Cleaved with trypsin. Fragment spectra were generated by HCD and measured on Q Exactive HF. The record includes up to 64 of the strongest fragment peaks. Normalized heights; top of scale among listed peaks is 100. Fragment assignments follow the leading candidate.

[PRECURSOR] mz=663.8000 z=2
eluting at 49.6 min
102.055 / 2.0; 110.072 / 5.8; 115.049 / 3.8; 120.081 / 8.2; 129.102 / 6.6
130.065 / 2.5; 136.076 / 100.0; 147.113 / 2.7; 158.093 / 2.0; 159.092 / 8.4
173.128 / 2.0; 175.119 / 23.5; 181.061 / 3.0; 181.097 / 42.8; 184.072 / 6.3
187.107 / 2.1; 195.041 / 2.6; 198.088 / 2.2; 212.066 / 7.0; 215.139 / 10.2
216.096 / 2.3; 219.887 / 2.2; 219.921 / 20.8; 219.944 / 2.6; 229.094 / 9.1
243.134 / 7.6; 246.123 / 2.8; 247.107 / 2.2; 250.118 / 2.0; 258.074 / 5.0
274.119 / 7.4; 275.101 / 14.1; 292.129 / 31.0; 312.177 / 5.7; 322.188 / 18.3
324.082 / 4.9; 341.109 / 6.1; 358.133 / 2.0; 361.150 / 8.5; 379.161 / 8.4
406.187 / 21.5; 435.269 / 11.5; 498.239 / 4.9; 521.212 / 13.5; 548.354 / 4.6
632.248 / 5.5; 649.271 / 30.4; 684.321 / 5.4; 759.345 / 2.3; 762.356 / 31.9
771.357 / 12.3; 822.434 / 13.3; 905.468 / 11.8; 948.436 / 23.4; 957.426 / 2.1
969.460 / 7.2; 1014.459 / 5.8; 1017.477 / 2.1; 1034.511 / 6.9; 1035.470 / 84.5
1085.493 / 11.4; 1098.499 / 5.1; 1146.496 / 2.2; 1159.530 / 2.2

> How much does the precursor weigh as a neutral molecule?
Result 1325.585 Da; calc: (m/z − 1.00728) × 2.

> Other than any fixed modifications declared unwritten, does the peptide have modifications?
Yes. On the peptide: carbamidomethylation on C9.

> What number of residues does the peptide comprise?
10 residues long.

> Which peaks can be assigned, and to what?
175.119  y1
406.187  y3
521.212  y4
649.271  y5
762.356  y6
948.436  y7
1035.470  y8
292.129  b2
379.161  b3
158.093  y1-NH3
632.248  y5-NH3
1146.496  y9-NH3
274.119  b2-H2O
275.101  b2-NH3
361.150  b3-H2O
198.088  internal-QS-H2O
216.096  internal-QS
136.076  Imm-Y
159.092  Imm-W

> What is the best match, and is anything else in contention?
YQSWIQDAC[+57.0215]R
P(correct): 0.99

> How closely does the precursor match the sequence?
Using the theoretical m/z of 663.7984, one obtains an error of +2.4 ppm.